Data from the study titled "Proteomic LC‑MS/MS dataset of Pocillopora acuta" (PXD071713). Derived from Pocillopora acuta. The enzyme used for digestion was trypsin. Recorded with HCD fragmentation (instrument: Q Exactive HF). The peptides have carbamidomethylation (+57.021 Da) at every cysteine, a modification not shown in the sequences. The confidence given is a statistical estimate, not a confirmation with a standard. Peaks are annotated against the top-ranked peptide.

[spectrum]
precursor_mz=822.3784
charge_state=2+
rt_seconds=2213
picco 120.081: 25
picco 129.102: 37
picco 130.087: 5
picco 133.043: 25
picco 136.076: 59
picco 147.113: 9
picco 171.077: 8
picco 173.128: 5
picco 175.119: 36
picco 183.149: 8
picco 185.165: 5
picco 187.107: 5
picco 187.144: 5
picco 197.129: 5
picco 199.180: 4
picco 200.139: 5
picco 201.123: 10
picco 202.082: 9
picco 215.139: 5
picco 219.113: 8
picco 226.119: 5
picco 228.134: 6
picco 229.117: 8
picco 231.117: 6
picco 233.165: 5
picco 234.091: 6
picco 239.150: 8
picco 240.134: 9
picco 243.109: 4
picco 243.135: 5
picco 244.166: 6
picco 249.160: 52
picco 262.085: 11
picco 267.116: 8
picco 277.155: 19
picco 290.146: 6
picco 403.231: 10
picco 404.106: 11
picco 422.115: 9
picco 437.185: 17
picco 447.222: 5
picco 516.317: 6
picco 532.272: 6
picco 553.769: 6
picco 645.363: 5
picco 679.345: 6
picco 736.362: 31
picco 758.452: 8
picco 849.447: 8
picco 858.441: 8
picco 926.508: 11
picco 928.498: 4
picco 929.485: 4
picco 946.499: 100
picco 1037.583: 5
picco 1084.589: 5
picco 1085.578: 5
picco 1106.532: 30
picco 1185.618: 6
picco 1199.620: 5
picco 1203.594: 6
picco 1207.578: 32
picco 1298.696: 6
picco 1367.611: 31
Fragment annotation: 120.081 is F immonium | 133.043 is C(cam) immonium | 136.076 is Y immonium | 175.119 is y1 | 201.123 is int LD-CO | 215.139 is int EL-CO | 229.117 is int LD | 234.091 is int CT-CO | 243.135 is int EL | 249.160 is a2 | 262.085 is int CT | 277.155 is b2 | 290.146 is y2 | 403.231 is y3 | 404.106 is int CTC-H2O | 422.115 is int CTC | 437.185 is b3 | 447.222 is int IGFE | 532.272 is y4 | 553.769 is y9^2 | 679.345 is y5 | 736.362 is y6 | 849.447 is y7 | 928.498 is y8-H2O | 946.499 is y8 | 1106.532 is y9 | 1207.578 is y10 | 1367.611 is y11
Proposed peptide: YICTCPIGFELDR
ID confidence: 0.99
Runners-up: -
Monoisotopic mass: 1642.7483 Da
Error: -3.7 ppm
Precursor neutral mass: 1642.742 Da
Order taken from the database: Y1-I2